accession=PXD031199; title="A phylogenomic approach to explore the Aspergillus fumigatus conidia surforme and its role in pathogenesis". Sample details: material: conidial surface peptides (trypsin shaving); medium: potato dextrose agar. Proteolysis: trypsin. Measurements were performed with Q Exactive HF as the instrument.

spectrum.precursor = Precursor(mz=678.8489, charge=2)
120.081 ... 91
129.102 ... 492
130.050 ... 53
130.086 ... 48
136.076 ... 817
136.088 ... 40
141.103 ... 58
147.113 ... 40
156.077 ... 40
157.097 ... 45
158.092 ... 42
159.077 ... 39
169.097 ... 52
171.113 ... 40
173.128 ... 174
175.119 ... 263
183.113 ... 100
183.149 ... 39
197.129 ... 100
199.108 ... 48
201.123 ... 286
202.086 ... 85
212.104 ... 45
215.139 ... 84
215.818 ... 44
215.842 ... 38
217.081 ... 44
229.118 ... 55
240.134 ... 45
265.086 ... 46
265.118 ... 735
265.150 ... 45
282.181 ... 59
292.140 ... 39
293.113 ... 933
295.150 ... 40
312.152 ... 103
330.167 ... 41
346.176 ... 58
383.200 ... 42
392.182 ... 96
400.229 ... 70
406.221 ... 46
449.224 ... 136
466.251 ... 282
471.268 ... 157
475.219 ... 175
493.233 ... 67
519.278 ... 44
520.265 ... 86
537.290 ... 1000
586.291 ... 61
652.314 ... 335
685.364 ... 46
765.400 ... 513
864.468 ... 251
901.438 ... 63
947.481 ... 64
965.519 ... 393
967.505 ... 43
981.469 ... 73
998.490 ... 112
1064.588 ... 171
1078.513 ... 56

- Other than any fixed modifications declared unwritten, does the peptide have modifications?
  No, none.

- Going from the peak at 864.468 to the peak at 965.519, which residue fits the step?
  The match is threonine (T): gap 101.051, residue mass 101.048.

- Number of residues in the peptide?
  12 residues long.

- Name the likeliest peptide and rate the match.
  YEVTVIDAPGHR, almost certain, 99%

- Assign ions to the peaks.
  537.290 [y5], 293.113 [b2], 136.076 [Imm-Y], 265.118 [a2], 765.400 [y7], 965.519 [y9], 652.314 [y6], 201.123 [int. VT], 466.251 [y4], 175.119 [y1], 864.468 [y8], 475.219 [b4-H2O], 173.128 [int. VT-CO], 1064.588 [y10], 449.224 [y4-NH3], 183.113 [int. VT-H2O], 392.182 [b3], 520.265 [y5-NH3], 493.233 [b4], 141.103 [int. AP-CO], 229.118 [int. EV], 169.097 [int. AP], 158.092 [y1-NH3], 383.200 [y7++], 330.167 [int. EVT], 295.150 [y2-NH3], 292.140 [int. PGH]